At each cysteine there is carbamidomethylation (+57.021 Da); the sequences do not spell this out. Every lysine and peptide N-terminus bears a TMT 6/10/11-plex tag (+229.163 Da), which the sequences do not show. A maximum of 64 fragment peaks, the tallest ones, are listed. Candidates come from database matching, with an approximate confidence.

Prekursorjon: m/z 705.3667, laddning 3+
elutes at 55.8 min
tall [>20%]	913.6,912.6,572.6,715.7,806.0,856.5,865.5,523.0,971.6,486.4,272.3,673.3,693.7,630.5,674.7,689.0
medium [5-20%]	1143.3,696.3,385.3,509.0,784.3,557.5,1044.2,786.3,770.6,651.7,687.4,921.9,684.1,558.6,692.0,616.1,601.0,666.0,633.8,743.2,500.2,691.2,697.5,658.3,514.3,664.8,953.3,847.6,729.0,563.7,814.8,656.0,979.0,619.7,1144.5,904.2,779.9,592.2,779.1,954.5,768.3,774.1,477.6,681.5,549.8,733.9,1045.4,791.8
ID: N[Deamidated]GNGGPGPYVGQAGTATLPR
Confidence: fair
Next best: NGN[Deamidated]GGPGPYVGQAGTATLPR [speculative]
These differ only in where the modification sits.
Taxon: Homo sapiens; Neutral mass: 2113.078 Da
Fragment ions, taking the likeliest candidate:
272.3  y2
385.3  y3
557.5  y5
658.3  y6
715.7  y7
786.3  y8
971.6  y10
666.0  y13(2+)
743.2  y15(2+)
630.5  b5
784.3  b7
523.0  b9(2+)
572.6  b10(2+)
601.0  b11(2+)
664.8  b12(2+)
729.0  b14(2+)
779.9  b15(2+)
865.5  b17(2+)
921.9  b18(2+)
733.9  y15-H2O(2+)
656.0  b12-H2O(2+)
770.6  b15-H2O(2+)
806.0  b16-H2O(2+)
486.4  y4 or y10(2+)
856.5  b17-H2O(2+) or y18(2+)

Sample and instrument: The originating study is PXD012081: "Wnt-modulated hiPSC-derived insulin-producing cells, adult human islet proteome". The biological source of the sample is Homo sapiens. Sample details: run type: fraction series; material: hiPSC-derived pancreatic endocrine cells and adult pancreatic islets (mixed in TMT pool); extract: basic pH reversed-phase peptide fraction. The sample was digested using trypsin. Spectra were recorded on Orbitrap Fusion using CID fragmentation. The fragment scans are low resolution (about ±0.5 m/z).